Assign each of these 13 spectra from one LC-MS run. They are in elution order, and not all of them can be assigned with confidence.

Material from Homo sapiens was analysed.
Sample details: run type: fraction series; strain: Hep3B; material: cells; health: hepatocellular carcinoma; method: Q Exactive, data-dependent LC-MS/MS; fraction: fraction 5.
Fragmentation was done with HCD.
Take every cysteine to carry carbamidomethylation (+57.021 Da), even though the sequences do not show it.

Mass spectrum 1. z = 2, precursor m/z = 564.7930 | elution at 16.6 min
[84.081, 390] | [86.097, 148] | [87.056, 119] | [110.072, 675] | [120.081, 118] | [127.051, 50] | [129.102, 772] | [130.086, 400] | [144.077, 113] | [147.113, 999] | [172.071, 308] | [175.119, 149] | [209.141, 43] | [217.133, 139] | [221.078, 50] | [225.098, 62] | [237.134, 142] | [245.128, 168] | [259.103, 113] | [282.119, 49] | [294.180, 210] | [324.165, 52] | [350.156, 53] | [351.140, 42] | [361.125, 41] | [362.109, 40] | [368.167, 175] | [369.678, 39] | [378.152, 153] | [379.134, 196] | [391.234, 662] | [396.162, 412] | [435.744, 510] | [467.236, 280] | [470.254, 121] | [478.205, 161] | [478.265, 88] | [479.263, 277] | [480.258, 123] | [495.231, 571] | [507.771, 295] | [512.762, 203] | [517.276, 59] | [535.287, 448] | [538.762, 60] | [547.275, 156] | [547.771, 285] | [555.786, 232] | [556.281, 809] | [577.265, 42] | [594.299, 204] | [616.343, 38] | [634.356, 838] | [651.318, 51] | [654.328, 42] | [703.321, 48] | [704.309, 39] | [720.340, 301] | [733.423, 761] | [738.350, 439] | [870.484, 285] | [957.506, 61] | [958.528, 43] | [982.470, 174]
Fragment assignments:
84.081,imm(K-NH3)
87.056,a1+
110.072,imm(H)
120.081,imm(F)
129.102,y1-H2O+
130.086,y1-NH3+
144.077,a2+
147.113,y1+
172.071,b2+
209.141,int HV-CO
217.133,int PF-CO
225.098,int SH
237.134,int HV
245.128,int PF
259.103,b3+
282.119,int GSH
294.180,y2+
324.165,int SHV
368.167,a4+
369.678,b8++
378.152,b4-H2O+
379.134,b4-NH3+
391.234,y3+
396.162,b4+
435.744,y8++
467.236,a5+
470.254,y9-H2O++
478.205,b5-NH3+
478.265,y4+
479.263,y9++
495.231,b5+
507.771,y10++
517.276,y5-H2O+
535.287,y5+
555.786,p-H2O++
556.281,p-NH3++
594.299,b6+
616.343,y6-H2O+
634.356,y6+
651.318,b7+
720.340,b8-H2O+
733.423,y7+
738.350,b8+
870.484,y8+
957.506,y9+
982.470,b10+
Peptide call: NGSHVVGSPFK
Probability: 0.99
Formula: C50H77N15O15
Monoisotopic mass: 1127.5724 Da
Neutral mass: 1127.571 Da

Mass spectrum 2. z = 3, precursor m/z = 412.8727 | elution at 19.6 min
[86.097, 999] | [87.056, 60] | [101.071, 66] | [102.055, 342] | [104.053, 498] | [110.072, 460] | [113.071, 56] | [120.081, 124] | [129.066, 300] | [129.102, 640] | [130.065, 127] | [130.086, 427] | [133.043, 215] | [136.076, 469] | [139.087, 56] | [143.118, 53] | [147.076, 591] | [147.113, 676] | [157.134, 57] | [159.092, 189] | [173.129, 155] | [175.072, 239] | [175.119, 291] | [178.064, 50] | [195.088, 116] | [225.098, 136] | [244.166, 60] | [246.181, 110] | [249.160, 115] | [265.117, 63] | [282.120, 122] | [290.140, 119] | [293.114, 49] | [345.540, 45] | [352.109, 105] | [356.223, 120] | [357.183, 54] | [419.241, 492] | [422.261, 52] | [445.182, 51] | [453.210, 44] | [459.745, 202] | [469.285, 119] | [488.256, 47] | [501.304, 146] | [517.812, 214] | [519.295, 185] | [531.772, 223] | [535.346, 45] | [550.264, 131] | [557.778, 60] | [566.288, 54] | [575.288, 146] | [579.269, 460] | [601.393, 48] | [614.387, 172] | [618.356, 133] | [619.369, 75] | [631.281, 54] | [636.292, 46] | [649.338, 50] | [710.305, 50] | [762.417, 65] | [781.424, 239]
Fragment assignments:
110.072,imm(H)
129.102,y1-H2O+
130.086,y1-NH3+
136.076,imm(Y)
147.076,a2+
147.113,y1+
159.092,imm(W)
175.072,b2+
246.181,y2+
282.120,int SGH
445.182,int SGHY
459.745,y7++
488.256,y8++
519.295,y4+
531.772,y9++
566.288,y10-H2O++
575.288,y10++
618.356,y5+
781.424,y6+
Peptide call: SSSGHYVSWVK
Probability: 0.99
Formula: C56H81N15O17
Monoisotopic mass: 1235.5935 Da
Neutral mass: 1235.596 Da

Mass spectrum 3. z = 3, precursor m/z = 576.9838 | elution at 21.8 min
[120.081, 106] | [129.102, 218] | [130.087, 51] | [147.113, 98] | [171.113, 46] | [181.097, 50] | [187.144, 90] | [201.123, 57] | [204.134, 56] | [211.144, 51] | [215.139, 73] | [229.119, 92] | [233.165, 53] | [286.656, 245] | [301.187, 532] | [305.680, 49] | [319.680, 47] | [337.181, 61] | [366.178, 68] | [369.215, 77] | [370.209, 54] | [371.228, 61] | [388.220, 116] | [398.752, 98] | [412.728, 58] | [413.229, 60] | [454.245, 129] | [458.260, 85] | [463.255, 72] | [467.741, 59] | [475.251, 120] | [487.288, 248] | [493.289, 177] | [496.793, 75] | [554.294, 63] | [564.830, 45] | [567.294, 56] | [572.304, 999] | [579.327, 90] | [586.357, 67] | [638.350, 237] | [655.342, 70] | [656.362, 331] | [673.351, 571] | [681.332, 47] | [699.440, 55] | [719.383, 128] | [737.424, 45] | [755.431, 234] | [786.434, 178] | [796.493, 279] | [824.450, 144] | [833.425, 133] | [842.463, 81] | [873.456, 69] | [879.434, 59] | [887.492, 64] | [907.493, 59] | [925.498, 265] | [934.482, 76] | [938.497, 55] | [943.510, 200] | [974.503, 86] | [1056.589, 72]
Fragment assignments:
129.102,y1-H2O+
130.087,y1-NH3+
147.113,y1+
187.144,int TL-CO
201.123,int TV
204.134,y2+
215.139,int TL
286.656,y6++
301.187,y3+
319.680,b6-H2O++
337.181,y7++
369.215,b7-H2O++
370.209,y4-H2O+
371.228,b3+
388.220,y4+
412.728,b8-H2O++
413.229,b8-H2O++ iso1
458.260,b4+
463.255,b9-H2O++
475.251,y5+
554.294,y6-H2O+
572.304,y6+
579.327,b11++
638.350,b6-H2O+
655.342,y7-H2O+
656.362,b6+
673.351,y7+
737.424,b7-H2O+
755.431,b7+
786.434,y8+
824.450,b8-H2O+
842.463,b8+
887.492,y9+
925.498,b9-H2O+
943.510,b9+
1056.589,b10+
Peptide call: KLESPTVSTLTPSSPGK
Probability: 0.99
Formula: C75H129N19O27
Monoisotopic mass: 1727.9305 Da
Neutral mass: 1727.930 Da

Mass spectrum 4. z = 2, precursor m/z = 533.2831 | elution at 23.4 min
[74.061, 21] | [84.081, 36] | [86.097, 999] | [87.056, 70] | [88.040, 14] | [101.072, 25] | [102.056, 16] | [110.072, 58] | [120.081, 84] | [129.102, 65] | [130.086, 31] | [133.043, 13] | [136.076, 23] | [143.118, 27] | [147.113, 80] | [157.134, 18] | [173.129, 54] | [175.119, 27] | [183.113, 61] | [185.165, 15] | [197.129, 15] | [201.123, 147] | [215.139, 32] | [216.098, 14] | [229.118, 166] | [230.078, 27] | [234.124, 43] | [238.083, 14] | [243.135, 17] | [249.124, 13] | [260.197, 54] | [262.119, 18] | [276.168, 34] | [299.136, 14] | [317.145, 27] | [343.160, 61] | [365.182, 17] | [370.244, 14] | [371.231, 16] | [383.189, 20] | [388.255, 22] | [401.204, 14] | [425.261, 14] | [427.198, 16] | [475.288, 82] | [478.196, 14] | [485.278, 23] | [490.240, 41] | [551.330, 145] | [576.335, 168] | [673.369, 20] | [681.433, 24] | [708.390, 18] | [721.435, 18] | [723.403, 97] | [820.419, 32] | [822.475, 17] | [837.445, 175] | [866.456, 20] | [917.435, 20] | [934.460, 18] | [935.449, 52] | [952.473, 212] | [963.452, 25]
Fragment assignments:
74.061,imm(T)
84.081,imm(K-NH3)
86.097,imm(L/I)
87.056,imm(N)
88.040,imm(D)
101.072,imm(Q)
120.081,imm(F)
129.102,y1-H2O+
130.086,y1-NH3+
147.113,y1+
201.123,a2+
216.098,int SQ
229.118,b2+
230.078,int DN
234.124,int NF-CO
249.124,int FT
260.197,y2+
262.119,int NF
299.136,int TSQ-H2O
317.145,int TSQ
343.160,b3+
370.244,y3-H2O+
371.231,y3-NH3+
388.255,y3+
475.288,y4+
478.196,int DNFT
576.335,y5+
723.403,y6+
820.419,y7-NH3+
837.445,y7+
934.460,y8-H2O+
935.449,y8-NH3+
952.473,y8+
Peptide call: IDNFTSQLK
Probability: 0.99
Formula: C47H76N12O16
Monoisotopic mass: 1064.5502 Da
Neutral mass: 1064.552 Da

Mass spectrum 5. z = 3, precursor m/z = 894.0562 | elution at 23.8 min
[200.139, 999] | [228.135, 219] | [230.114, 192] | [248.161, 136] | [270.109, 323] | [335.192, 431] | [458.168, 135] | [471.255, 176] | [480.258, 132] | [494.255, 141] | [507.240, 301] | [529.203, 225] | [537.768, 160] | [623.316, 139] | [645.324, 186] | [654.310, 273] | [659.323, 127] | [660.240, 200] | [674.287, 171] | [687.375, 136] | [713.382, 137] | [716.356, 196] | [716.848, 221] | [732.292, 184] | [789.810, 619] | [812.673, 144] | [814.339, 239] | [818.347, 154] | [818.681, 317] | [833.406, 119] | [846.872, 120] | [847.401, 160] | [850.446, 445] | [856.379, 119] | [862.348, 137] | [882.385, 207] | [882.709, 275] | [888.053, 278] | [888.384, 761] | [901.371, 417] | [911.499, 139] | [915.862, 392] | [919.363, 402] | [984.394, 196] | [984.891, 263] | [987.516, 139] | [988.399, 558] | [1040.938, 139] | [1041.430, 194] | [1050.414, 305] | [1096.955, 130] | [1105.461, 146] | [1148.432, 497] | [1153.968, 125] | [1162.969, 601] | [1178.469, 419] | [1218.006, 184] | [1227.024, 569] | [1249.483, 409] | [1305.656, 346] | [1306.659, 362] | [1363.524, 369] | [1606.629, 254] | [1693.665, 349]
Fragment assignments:
200.139,a2+
228.135,b2+
248.161,y2+
335.192,y3+
471.255,b4+
494.255,b8++
507.240,y5+
537.768,b9++
654.310,y6+
659.323,b11++
713.382,b6+
814.339,y7+
818.347,y21+++
818.681,y21+++ iso1
833.406,b7-NH3+
846.872,b14++
850.446,b7+
888.053,p-H2O+++
888.384,p-NH3+++
901.371,y8+
915.862,y16++
984.394,y17++
984.891,y17++ iso1
988.399,y9+
1040.938,y18++
1096.955,y19-NH3++
1105.461,y19++
1148.432,y10+
1153.968,y20-H2O++
1162.969,y20++
1218.006,y21-H2O++
1227.024,y21++
1249.483,y11+
1363.524,y12+
1606.629,y14+
1693.665,y15+
Peptide call: NLKDELHHSGWNTCSSCFGDSTK
Probability: 0.99
Formula: C111H166N34O40S2
Monoisotopic mass: 2679.1442 Da
Neutral mass: 2679.147 Da

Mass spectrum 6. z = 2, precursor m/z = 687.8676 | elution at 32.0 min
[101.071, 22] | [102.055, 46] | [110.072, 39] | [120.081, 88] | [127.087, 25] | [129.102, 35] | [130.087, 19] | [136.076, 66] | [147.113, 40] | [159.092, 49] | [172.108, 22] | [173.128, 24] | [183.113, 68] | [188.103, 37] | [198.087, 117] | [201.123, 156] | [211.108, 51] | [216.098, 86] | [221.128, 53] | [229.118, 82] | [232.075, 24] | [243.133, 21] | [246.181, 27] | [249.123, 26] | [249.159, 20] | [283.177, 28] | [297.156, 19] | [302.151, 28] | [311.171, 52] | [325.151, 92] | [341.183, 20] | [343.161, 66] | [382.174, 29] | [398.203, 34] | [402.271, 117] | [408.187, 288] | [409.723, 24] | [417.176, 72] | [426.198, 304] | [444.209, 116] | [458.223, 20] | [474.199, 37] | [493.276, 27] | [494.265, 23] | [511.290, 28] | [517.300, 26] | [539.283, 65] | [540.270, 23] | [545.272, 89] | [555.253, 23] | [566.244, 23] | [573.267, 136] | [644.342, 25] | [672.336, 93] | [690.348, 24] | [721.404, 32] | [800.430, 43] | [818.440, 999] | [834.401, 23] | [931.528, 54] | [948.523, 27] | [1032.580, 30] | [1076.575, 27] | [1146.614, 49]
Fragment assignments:
102.055,a1+
120.081,imm(F)
129.102,y1-H2O+
130.087,y1-NH3+
147.113,y1+
188.103,int NT-CO
198.087,int NT-H2O
201.123,a2+
211.108,b2-H2O+
216.098,int NT
229.118,b2+
246.181,y2+
302.151,int PGF
325.151,b3-H2O+
343.161,b3+
402.271,y4+
409.723,y8++
417.176,int PGFD
426.198,b4-H2O+
444.209,b4+
474.199,int PGFDG
517.300,y5+
539.283,b5-H2O+
540.270,b5-NH3+
573.267,int PGFDGV
800.430,y8-H2O+
818.440,y8+
931.528,y9+
1032.580,y10+
1146.614,y11+
Peptide call: EVNTIPGFDGVVK
Probability: 0.99
Formula: C62H99N15O20
Monoisotopic mass: 1373.7191 Da
Neutral mass: 1373.721 Da

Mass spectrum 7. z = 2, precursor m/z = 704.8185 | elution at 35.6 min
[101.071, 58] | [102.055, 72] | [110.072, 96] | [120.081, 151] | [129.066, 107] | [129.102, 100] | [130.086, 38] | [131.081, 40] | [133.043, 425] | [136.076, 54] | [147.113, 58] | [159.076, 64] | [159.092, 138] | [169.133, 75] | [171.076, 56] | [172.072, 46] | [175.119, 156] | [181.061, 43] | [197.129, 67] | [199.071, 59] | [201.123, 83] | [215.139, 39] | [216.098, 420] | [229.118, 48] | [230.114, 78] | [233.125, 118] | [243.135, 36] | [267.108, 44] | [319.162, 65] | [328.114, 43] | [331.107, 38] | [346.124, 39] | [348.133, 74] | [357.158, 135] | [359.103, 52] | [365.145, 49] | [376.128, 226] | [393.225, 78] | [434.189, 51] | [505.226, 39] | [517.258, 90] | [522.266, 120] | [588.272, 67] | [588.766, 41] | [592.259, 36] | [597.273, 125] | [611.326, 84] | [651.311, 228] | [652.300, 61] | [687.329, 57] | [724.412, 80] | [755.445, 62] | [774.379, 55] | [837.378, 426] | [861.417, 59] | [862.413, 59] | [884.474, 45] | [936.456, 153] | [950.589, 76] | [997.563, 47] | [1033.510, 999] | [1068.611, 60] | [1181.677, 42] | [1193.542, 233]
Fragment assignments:
102.055,imm(E)
120.081,imm(F)
133.043,imm(C(cam))
159.092,imm(W)
169.133,int PV-CO
175.119,y1+
197.129,int PV
199.071,b2-NH3+
216.098,b2+
348.133,a3+
357.158,int CPV
359.103,b3-NH3+
376.128,b3+
393.225,y3+
517.258,y8++
522.266,y4+
588.272,y9-H2O++
588.766,y9-NH3++
597.273,y9++
651.311,y5+
936.456,y7+
1033.510,y8+
1193.542,y9+
Peptide call: TNCPVWEEAFR
Probability: 0.99
Formula: C62H89N17O19S
Monoisotopic mass: 1407.6241 Da
Neutral mass: 1407.622 Da

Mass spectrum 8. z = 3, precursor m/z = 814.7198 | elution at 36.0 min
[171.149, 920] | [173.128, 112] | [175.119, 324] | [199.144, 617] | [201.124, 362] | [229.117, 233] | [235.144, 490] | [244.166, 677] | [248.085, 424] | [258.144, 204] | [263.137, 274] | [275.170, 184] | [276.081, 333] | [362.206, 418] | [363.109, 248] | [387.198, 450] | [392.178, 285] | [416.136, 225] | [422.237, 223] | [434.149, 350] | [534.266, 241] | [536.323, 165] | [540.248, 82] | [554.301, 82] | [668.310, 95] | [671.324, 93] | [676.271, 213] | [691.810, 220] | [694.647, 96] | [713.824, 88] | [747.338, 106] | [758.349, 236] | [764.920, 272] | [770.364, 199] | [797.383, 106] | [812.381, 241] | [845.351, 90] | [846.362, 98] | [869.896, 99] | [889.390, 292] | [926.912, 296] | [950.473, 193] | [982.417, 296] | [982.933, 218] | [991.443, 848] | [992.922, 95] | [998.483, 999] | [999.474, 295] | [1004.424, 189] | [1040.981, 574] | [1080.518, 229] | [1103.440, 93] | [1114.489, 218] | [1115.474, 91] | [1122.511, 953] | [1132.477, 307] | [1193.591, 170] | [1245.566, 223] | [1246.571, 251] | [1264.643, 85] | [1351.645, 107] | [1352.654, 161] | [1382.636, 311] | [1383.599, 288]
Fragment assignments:
171.149,a2+
175.119,y1+
199.144,b2+
201.124,int VE-CO
229.117,int VE
235.144,int VY-CO
263.137,int VY
362.206,b3+
387.198,y3+
392.178,int YVE
534.266,y4+
671.324,y5+
691.810,y11++
747.338,y12-NH3++
758.349,y6+
812.381,y13++
869.896,y14++
889.390,y7+
926.912,y15++
982.933,y16-NH3++
991.443,y16++
1004.424,y8+
1040.981,y17++
1114.489,y9-H2O+
1115.474,y9-NH3+
1122.511,y18++
1132.477,y9+
1245.566,y10+
1246.571,y10+ iso1
1382.636,y11+
Peptide call: VVYVENDIQHLQDMSHFPDR
Probability: 0.99
Formula: C107H160N30O34S
Monoisotopic mass: 2441.1434 Da
Neutral mass: 2441.138 Da

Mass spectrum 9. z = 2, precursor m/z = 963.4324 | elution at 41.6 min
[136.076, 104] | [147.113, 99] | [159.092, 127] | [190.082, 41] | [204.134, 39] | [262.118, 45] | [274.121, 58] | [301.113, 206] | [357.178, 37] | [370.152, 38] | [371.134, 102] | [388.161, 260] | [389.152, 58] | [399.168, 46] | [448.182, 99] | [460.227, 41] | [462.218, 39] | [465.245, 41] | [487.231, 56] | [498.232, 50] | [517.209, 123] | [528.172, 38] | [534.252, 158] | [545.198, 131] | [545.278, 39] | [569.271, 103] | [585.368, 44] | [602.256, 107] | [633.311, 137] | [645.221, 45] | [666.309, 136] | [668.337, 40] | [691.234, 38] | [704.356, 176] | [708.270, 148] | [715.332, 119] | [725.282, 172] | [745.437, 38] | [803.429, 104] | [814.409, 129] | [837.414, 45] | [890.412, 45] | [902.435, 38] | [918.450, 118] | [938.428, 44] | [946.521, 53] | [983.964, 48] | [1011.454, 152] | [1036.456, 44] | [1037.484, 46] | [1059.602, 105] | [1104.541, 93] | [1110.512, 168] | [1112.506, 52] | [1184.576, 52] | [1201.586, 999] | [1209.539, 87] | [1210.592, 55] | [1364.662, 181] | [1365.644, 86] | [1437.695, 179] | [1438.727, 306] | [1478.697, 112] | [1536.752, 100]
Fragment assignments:
136.076,imm(Y)
147.113,y1+
159.092,imm(W)
204.134,y2+
262.118,int FN
301.113,b3+
399.168,int PWD
448.182,b4+
498.232,int PWDV
534.252,y5+
545.198,b5-NH3+
569.271,int PWDVA
633.311,y6+
668.337,int PWDVAV
704.356,y7+
708.270,b6-NH3+
725.282,b6+
803.429,y8+
918.450,y9+
1104.541,y10+
1184.576,y11-NH3+
1201.586,y11+
1364.662,y12+
1478.697,y13+
Peptide call: N[+0.9840]GQFNYPWDVAVNSEGK
Probability: 0.85
Other contenders: NGQ[+0.9840]FNYPWDVAVNSEGK, probability 0.15
The peaks do not settle the modification site.
Formula: C86H120N22O29
Monoisotopic mass: 1924.8592 Da
Neutral mass: 1924.850 Da

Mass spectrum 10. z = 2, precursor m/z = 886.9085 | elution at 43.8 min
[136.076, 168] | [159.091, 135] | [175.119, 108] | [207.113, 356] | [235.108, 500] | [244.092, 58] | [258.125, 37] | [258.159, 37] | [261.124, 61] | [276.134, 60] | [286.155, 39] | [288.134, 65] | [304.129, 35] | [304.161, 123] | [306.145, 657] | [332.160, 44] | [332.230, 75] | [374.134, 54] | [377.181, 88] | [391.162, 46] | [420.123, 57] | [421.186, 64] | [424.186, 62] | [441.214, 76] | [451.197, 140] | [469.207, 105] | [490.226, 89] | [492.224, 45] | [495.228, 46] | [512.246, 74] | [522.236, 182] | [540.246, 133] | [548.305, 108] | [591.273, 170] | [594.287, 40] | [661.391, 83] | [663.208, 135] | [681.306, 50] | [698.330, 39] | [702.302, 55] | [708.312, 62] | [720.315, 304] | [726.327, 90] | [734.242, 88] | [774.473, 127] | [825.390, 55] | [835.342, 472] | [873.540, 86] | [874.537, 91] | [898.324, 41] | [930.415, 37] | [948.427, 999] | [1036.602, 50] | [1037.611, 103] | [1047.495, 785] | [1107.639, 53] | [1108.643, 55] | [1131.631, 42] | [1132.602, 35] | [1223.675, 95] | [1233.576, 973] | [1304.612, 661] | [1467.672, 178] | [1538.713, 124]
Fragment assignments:
136.076,imm(Y)
159.091,imm(W)
175.119,y1+
207.113,a2+
235.108,b2+
258.125,int AW
286.155,y2-H2O+
288.134,b3-H2O+
304.161,y2+
306.145,b3+
421.186,int YAW
441.214,a4+
451.197,b4-H2O+
469.207,b4+
490.226,y4+
492.224,int AYAW
522.236,b5-H2O+
540.246,b5+
591.273,y5+
698.330,a6+
702.302,y6-H2O+
708.312,b6-H2O+
720.315,y6+
726.327,b6+
825.390,b7+
835.342,y7+
930.415,y8-H2O+
948.427,y8+
1047.495,y9+
1233.576,y10+
1304.612,y11+
1467.672,y12+
1538.713,y13+
Peptide call: SFAYAWVLDETGEER
Probability: 0.99
Formula: C80H113N19O27
Monoisotopic mass: 1771.8053 Da
Neutral mass: 1771.802 Da

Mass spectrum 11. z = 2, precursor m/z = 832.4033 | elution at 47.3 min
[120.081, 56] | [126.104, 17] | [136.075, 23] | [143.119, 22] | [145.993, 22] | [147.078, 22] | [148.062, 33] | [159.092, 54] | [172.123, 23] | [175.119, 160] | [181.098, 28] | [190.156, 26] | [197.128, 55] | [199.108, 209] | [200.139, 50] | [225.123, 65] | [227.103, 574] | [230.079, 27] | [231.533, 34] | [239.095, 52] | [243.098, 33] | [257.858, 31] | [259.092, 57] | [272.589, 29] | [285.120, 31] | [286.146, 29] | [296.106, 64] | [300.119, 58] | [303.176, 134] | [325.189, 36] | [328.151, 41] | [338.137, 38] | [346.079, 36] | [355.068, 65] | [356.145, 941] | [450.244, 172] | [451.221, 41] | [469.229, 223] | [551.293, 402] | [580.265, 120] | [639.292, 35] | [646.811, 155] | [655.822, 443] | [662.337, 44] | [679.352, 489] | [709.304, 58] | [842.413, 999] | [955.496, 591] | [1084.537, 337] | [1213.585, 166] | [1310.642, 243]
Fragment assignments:
120.081,imm(F)
136.075,imm(Y)
175.119,y1+
197.128,a2+
199.108,int EP-CO
225.123,b2+
227.103,int EP
259.092,int EE
286.146,y2-NH3+
303.176,y2+
338.137,int EPE-H2O
356.145,int EPE
450.244,y3+
451.221,b4+
469.229,int LEPE
551.293,y4+
580.265,b5+
646.811,y10-H2O++
655.822,y10++
662.337,y5-NH3+
679.352,y5+
709.304,b6+
842.413,y6+
955.496,y7+
1084.537,y8+
1213.585,y9+
1310.642,y10+
Peptide call: [-17.0265]-QLEPEELYQTFQR
Probability: 0.99
Formula: C75H110N18O25
Monoisotopic mass: 1662.7890 Da
Neutral mass: 1662.792 Da

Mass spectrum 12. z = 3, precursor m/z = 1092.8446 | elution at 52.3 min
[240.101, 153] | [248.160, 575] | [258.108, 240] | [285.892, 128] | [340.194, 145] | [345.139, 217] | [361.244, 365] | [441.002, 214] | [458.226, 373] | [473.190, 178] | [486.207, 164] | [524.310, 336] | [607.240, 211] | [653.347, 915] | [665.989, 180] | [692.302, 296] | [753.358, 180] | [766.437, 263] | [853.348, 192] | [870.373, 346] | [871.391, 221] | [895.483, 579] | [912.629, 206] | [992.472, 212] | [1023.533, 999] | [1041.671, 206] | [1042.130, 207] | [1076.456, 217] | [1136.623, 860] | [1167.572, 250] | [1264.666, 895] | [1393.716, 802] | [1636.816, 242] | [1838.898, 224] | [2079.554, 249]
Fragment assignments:
248.160,y2+
258.108,int QE
345.139,b3+
361.244,y3+
458.226,b4+
524.310,y4+
653.347,y5+
766.437,y6+
870.373,b8-H2O+
895.483,y7+
992.472,y16-H2O++
1023.533,y8+
1136.623,y9+
1264.666,y10+
1393.716,y11+
1636.816,y13+
1838.898,y15+
Peptide call: NTELEDSVQQMYTTN[+0.9840]QEQLQEIEYLTK
Probability: 0.65
Other contenders: NTELEDSVQQMYTTNQ[+0.9840]EQLQEIEYLTK, probability 0.20; NTELEDSVQQMYTTNQEQLQEIEYLTK selected as M+1, probability 0.05
Neutral mass: 3275.512 Da

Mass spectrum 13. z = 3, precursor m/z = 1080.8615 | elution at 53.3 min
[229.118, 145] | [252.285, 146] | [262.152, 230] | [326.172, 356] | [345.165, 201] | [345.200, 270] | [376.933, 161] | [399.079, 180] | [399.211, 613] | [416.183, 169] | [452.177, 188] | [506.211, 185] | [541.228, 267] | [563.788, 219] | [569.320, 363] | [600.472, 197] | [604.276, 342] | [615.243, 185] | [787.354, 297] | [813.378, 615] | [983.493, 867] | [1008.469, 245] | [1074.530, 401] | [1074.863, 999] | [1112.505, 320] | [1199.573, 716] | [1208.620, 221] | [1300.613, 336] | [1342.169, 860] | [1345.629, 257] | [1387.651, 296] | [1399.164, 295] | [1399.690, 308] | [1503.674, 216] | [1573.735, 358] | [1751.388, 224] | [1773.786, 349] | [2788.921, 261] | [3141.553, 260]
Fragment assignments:
262.152,y2+
399.211,y3+
541.228,b5-NH3+
563.788,b11++
569.320,y5+
787.354,y15++
813.378,y7+
983.493,y9+
1074.530,p-H2O+++
1074.863,p-NH3+++
1199.573,y11+
1208.620,b12-NH3+
1300.613,y12+
1387.651,y13+
1399.164,y27++
1573.735,y15+
1773.786,y17+
Peptide call: QDAKDPTSLLGVLQAEADSTSEGLEDAVHSR selected as M+1
Probability: 0.85
Other contenders: QDAKDPTSLLGVLQ[+0.9840]AEADSTSEGLEDAVHSR, probability 0.05
Formula: C134H219N39O54
Monoisotopic mass: 3238.5590 Da
Neutral mass: 3239.563 Da (M+1 peak)